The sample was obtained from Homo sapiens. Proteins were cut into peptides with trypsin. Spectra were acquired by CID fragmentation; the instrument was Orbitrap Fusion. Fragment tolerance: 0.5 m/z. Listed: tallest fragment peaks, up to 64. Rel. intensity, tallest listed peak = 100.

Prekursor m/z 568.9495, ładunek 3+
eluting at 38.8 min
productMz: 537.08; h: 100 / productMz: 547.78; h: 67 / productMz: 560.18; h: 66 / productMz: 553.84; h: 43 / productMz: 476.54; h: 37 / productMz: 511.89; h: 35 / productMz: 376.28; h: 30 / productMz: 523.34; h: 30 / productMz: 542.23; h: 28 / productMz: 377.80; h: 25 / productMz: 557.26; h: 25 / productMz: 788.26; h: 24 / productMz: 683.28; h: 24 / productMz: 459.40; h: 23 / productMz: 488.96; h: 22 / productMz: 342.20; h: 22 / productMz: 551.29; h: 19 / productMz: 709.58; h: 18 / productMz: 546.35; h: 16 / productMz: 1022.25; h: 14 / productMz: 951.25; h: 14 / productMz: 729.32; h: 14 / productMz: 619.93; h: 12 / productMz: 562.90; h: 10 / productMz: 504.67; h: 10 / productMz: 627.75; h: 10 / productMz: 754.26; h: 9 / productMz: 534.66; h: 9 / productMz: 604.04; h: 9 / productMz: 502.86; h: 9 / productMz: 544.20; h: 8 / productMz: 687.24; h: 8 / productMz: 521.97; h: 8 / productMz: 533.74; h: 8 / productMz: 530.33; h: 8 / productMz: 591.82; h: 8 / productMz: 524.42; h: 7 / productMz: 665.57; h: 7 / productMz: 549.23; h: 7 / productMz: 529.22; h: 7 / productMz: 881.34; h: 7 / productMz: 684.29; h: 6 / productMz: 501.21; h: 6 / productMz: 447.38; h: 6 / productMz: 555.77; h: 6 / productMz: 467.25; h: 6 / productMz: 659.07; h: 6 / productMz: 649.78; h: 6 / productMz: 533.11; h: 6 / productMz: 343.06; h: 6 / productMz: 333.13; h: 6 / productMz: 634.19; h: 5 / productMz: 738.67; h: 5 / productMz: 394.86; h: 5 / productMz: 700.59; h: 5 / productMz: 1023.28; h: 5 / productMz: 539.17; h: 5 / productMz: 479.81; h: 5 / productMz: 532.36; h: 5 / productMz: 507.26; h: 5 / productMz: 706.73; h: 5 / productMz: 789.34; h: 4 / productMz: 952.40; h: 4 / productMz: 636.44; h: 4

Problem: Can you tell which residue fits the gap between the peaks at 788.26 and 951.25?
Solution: gap=162.99; residue=tyrosine (Y); residue mass=163.06

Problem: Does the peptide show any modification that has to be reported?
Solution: Yes; a TMT 6/10/11-plex tag on the N-terminus, carbamidomethylation on C8, oxidation on M9 and a TMT 6/10/11-plex tag on K10.

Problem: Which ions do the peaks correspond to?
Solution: y1 +K(+229.16) at 376.28; y2 +M(+15.99) at 523.34; y3 +C(+57.02) at 683.28; y3^2+ at 342.20; y4 +A at 754.26; y4^2+ at 377.80; y5^2+ +Y at 459.40; b3 +(+229.16)-VSN at 530.33; b5 +EE at 788.26; b6 +Y at 951.25; b6^2+ at 476.54; b7 +A at 1022.25; b7^2+ at 511.89; b8^2+ +C(+57.02) at 591.82; b7-H2O^2+ at 502.86; precursor-H2O^3+ at 562.90; y2 iso1 at 524.42; y3 iso1 at 684.29; b5 iso1 at 789.34; b6 iso1 at 952.40; b7 iso1 at 1023.28

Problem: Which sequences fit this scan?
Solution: (+229.16)-VSNEEYAC(+57.02)M(+15.99)K(+229.16) [firm, 99%]

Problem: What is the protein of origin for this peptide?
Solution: Nuclear receptor subfamily 6 group A member 1 (NR6A1, Q15406), residues 384 to 393.

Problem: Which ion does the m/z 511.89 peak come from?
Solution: m/z 511.89 is b7^2+: the first 7 residues (VSNEEYA), charge 2+.